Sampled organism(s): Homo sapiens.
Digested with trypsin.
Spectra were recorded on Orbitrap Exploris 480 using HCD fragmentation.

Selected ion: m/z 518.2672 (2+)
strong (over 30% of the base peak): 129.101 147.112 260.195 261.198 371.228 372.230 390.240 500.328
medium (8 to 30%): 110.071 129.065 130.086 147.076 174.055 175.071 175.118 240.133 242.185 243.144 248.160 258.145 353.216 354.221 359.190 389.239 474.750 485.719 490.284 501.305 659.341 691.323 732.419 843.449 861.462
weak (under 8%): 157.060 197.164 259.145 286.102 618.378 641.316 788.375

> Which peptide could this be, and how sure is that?
1. SSENKLETK, 0.99

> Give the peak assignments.
129.10 -> y1-H2O | 130.09 -> y1-NH3 | 147.08 -> a2 | 147.11 -> y1 | 157.06 -> b2-H2O | 175.07 -> b2 | 248.16 -> y2 | 286.10 -> b3-H2O | 353.22 -> KLE-H2O internal | 359.19 -> y3-H2O | 371.23 -> KLE internal | 474.75 -> y8 2+ | 490.28 -> y4 | 618.38 -> y5 | 641.32 -> b6-H2O | 732.42 -> y6 | 788.38 -> b7 | 843.45 -> y7-H2O | 861.46 -> y7

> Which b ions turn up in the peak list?
b2 and b7.